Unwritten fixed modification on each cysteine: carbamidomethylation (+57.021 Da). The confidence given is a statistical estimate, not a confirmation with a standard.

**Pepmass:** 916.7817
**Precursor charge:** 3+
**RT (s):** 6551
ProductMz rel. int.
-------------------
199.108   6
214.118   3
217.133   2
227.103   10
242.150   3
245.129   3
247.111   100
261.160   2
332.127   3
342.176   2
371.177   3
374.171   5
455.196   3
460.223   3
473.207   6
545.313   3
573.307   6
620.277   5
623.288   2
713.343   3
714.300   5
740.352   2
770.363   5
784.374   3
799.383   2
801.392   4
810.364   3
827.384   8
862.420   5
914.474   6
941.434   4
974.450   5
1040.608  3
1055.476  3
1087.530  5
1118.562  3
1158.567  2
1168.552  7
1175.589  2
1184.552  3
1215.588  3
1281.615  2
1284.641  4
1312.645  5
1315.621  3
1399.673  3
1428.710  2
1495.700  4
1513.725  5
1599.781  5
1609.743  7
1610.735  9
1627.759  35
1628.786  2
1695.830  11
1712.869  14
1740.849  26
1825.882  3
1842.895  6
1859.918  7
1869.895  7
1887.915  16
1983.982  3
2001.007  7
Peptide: KMEAINNLGFGHSNNLFLQFPEPM - secure
Elemental formula: C124H186N32O35S2 | Precursor mass error: +1.2 ppm | Bonds covered: 16 of 23 | From protein: Amine oxidase domain-containing protein (g.28406, A0A1B6GBZ3) | Measured neutral mass: 2747.323 Da | Specificity: one end was not made by the enzyme | Order taken from the database: K1-A4, G9-F10, P21-E22, P23-M24
Peak identities:
y2	247.11
y4	473.21
y5	620.28
b4	460.22
b5	573.31
b7	801.39
b8	914.47
b10	1118.56
b11	1175.59
b12	1312.65
b13	1399.67
b14	1513.73
b15	1627.76
b16	1740.85
b17	1887.92
b18	2001.01
y4-H2O	455.20
b3-H2O	371.18
b7-NH3	784.37
b11-NH3	1158.57
b14-H2O	1495.70
b15-H2O	1609.74
b15-NH3	1610.74
b16-NH3²⁺	862.42
b17-H2O	1869.90
b18-NH3	1983.98
a5	545.31
a17	1859.92
internal PE-CO	199.11
internal FP-CO	217.13
internal PE	227.10
internal LQ	242.15
internal FP	245.13
internal LF	261.16
internal MEA	332.13
internal INN	342.18
internal FPE	374.17

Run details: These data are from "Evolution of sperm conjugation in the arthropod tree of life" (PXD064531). Peptides were produced with trypsin as the protease. Acquired on Orbitrap Fusion Lumos.